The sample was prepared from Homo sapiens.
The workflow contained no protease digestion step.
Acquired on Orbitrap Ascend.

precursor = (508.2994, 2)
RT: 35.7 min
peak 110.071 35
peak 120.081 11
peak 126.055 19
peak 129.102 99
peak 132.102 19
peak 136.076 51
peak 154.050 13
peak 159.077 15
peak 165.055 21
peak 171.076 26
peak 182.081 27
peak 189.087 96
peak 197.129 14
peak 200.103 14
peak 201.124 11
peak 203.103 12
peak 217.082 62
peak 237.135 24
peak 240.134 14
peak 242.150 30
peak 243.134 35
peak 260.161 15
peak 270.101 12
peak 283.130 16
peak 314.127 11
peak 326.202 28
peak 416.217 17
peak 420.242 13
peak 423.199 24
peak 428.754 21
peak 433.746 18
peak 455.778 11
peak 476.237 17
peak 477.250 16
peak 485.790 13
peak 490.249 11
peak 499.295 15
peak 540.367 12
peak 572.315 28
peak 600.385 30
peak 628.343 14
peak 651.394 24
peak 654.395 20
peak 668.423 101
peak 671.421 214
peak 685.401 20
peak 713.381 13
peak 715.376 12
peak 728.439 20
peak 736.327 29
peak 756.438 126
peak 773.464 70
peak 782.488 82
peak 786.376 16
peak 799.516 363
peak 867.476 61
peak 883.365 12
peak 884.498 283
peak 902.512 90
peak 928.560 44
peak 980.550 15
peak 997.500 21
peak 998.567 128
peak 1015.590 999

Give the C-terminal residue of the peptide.
Residue: leucine or isoleucine (L/I).

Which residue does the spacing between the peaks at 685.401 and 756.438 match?
The spacing comes out at 71.037. That corresponds to alanine (A), residue mass 71.037.

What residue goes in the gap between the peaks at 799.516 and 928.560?
gap=129.044; residue=glutamate (E); residue mass=129.043

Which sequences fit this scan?
SEKARLAQI
Confidence in the match: very high, 99%

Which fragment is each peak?
132.102 (y1), 189.087 (a2), 200.103 (int AQ), 217.082 (b2), 242.150 (y2-H2O), 243.134 (y2-NH3), 260.161 (y2), 416.217 (b4), 433.746 (b8-H2O++), 455.778 (y8-H2O++), 499.295 (parent-H2O++), 572.315 (b5), 600.385 (y5), 654.395 (y6-NH3), 671.421 (y6), 685.401 (b6), 728.439 (a7), 756.438 (b7), 782.488 (y7-NH3), 799.516 (y7), 867.476 (b8-NH3), 884.498 (b8), 928.560 (y8), 1015.590 (parent)

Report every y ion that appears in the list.
y1, y2, y5, y6, y7 and y8.

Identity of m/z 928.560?
The ion at m/z 928.560 is y8, corresponding to the last 8 residues (EKARLAQI), charge 1+.

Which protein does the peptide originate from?
Intraflagellar transport protein 52 homolog (IFT52, Q9Y366), residues 362 to 370.

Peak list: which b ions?
b2, b4, b5, b6, b7 and b8.